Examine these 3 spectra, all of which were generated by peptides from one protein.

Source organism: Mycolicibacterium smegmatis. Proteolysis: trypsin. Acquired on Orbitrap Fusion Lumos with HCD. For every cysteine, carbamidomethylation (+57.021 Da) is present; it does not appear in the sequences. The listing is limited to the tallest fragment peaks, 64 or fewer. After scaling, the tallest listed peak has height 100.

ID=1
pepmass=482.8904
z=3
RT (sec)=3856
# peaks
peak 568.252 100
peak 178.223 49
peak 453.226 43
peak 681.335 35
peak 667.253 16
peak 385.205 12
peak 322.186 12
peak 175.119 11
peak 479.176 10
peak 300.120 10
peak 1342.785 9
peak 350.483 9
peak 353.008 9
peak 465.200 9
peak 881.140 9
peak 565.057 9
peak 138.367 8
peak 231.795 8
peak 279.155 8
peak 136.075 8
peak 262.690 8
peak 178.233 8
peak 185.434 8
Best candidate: TSEYADVLDMFR (confidence 0.99)
Marked peaks: 175.119 y_1, 322.186 y_2, 453.226 y_3, 568.252 y_4, 681.335 y_5, 667.253 b_6, 300.120 b_3-H2O, 479.176 internal-EYAD, 136.075 imm Y

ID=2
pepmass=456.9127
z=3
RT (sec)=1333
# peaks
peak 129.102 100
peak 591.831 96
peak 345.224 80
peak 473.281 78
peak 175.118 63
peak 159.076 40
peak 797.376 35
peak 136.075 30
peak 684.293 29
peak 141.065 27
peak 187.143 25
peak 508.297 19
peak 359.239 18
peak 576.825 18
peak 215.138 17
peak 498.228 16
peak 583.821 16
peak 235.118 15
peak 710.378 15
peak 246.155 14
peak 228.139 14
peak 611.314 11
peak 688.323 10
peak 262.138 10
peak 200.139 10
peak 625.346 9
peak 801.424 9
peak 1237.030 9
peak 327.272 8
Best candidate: GEPREDLVQVAR (confidence 0.99)
Marked peaks: 175.118 y_1, 246.155 y_2, 345.224 y_3, 473.281 y_4, 591.831 y_10++, 684.293 b_6, 797.376 b_7, 159.076 a_2, 498.228 internal-PRED, 611.314 internal-PREDL, 710.378 internal-PREDLV

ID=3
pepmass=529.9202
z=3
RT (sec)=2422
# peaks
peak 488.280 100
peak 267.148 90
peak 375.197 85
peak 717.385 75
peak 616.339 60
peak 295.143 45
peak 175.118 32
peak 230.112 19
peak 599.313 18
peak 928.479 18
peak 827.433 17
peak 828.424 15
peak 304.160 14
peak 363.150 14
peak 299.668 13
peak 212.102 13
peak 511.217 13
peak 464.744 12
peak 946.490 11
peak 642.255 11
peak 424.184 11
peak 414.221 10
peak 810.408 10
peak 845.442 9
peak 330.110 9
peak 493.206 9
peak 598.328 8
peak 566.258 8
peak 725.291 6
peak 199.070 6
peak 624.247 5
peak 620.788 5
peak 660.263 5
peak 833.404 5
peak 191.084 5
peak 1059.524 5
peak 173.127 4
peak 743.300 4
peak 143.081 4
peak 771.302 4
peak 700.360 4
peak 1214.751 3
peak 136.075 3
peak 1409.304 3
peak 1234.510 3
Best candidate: FFESMTQTQIAER (confidence 0.99)
Marked peaks: 175.118 y_1, 304.160 y_2, 375.197 y_3, 488.280 y_4, 616.339 y_5, 717.385 y_6, 845.442 y_7, 946.490 y_8, 295.143 b_2, 424.184 b_3, 511.217 b_4, 642.255 b_5, 743.300 b_6, 598.328 y_5-H2O, 599.313 y_5-NH3, 299.668 y_5-H2O++, 700.360 y_6-NH3, 827.433 y_7-H2O, 828.424 y_7-NH3, 414.221 y_7-H2O++, 928.479 y_8-H2O, 464.744 y_8-H2O++, 1059.524 y_9-H2O, 493.206 b_4-H2O, 624.247 b_5-H2O, 725.291 b_6-H2O, 267.148 a_2, 212.102 internal-TQ-H2O, 230.112 internal-TQ

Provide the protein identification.
RNA polymerase sigma-F factor (MSMEG_1804, A0QTD8).

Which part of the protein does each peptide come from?
TSEYADVLDMFR (2-13), GEPREDLVQVAR (51-62), FFESMTQTQIAER (214-226).

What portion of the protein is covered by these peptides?
The sequence coverage is 37 of 250 residues, equal to 15%.